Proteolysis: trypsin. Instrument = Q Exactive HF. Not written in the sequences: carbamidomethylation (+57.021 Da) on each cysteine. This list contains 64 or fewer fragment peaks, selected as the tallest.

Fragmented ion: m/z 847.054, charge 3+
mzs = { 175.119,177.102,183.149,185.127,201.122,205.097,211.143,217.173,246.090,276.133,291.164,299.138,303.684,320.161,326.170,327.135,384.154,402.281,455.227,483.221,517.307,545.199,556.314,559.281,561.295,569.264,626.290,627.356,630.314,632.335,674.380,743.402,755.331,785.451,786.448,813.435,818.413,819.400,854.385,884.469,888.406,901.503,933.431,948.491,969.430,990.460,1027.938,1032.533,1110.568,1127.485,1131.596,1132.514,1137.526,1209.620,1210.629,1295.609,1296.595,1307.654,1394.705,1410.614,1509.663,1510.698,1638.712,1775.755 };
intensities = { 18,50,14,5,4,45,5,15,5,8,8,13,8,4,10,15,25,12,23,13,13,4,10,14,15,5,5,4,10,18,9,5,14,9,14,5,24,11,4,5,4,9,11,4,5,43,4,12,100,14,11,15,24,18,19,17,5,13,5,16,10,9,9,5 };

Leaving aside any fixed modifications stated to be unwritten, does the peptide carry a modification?
Modifications to report: none.

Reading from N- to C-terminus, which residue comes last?
Arginine, symbol R.

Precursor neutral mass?
2538.140 Da, calculated as (m/z − 1.00728) × 3.

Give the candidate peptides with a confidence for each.
* GFAPIDYHEVDSAFGDWDDVKR (99%)

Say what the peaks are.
{"177.102": "a2", "205.097": "b2", "990.460": "y8", "818.413": "y6", "1137.526": "y9", "175.119": "y1", "632.335": "y5", "1295.609": "y11", "1410.614": "y12", "1132.514": "y19^2", "755.331": "int(PIDYHE)", "517.307": "y4", "402.281": "y3", "933.431": "y7", "326.170": "int(PID)", "276.133": "b3", "626.290": "int(PIDYH)", "569.264": "y9^2", "888.406": "y15^2", "545.199": "int(DYHE)"}
Likely also present: MNTSEVMNIIGNVSGK/2 at m/z 847.42, with b2 246.090, y3 291.164, y6 561.295, y7 674.380, y9 901.503